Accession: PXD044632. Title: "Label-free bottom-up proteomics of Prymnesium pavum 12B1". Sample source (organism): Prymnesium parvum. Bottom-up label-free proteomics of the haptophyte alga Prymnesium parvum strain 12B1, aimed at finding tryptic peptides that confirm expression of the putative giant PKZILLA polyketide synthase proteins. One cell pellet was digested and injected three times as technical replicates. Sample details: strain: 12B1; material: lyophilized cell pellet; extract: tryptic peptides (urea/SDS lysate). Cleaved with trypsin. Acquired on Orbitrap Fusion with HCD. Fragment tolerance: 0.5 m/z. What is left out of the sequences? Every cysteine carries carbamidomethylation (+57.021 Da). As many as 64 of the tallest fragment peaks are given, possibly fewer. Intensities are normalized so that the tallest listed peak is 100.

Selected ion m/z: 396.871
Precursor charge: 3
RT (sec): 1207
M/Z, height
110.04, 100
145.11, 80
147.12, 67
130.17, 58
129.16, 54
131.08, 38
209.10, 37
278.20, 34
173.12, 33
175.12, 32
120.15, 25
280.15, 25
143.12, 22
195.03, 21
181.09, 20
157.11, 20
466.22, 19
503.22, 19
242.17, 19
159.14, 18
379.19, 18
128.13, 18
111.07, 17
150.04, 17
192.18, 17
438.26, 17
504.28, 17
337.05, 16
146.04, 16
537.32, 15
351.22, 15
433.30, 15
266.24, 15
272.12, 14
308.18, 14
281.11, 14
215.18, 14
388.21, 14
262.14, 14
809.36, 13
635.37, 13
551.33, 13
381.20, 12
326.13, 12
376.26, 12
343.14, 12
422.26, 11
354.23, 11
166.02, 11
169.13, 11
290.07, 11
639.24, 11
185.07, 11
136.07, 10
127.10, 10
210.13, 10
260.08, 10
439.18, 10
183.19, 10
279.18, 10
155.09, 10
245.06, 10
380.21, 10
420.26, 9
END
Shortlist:
1) TAAHGITASTMK (99%)
PTMs: none; Monoisotopic mass: 1187.5969 Da; Matched intensity: 37%; Bond coverage: 9 of 11; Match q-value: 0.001; Source protein: Uncharacterized protein (AB1Y20_001252, A0AB34K793); Residues: 41-52; Species: Prymnesium parvum; Observed mass: 1187.591 Da; Order not shown by the fragments: T1-A2, A3-H4
What each peak is:
110.04: H immonium
129.16: y1-H2O+
145.11: a2+
147.12: y1+
155.09: b2-H2O+
173.12: b2+
278.20: y2+
376.26: y7++
379.19: y3+
381.20: b4+
438.26: b5+
466.22: y4+
537.32: y5+
551.33: b6+